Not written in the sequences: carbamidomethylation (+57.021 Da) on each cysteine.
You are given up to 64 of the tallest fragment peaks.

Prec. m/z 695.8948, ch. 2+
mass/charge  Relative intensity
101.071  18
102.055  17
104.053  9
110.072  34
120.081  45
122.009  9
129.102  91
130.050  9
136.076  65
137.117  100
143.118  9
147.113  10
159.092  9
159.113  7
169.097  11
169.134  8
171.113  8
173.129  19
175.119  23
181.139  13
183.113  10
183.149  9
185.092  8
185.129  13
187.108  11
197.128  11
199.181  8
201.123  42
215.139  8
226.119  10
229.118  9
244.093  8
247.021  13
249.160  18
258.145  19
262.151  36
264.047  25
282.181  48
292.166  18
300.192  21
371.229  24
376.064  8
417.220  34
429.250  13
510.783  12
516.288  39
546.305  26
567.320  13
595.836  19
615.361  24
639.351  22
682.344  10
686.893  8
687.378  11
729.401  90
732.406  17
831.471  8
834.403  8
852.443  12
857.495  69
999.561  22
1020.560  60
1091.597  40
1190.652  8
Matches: {"LSVAYKNVVGGQR": 0.99}
Modified residues: none
Calculated monoisotopic mass: 1389.7728 Da
Mass error: +1.6 ppm
Matched intensity: 57%
Protein: 14-3-3 protein sigma (SFN, P31947)
Position in protein: 44-56
Stretches of unproven order: G10-Q12
Assigned peaks:
101.071 immonium Q
136.076 immonium Y
143.118 internal VA-CO
159.113 internal SV-CO
169.097 internal SV-H2O
171.113 internal VA
173.129 a2
175.119 y1
183.113 b2-H2O
187.108 internal SV
201.123 b2
258.145 internal SVA
282.181 b3-H2O
292.166 internal YK
300.192 b3
371.229 b4
417.220 y4
429.250 y8²⁺
510.783 y9²⁺
516.288 y5
546.305 y10²⁺
595.836 y11²⁺
615.361 y6
639.351 y12²⁺
686.893 precursor-H2O²⁺
687.378 precursor-NH3²⁺
729.401 y7
857.495 y8
1020.560 y9
1091.597 y10

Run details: The material is from Homo sapiens. Sample conditions: material: cell lysate; method: SILAC, Q Exactive; silac pair: MCF-10A vs MCF-7. Dissociation method: HCD.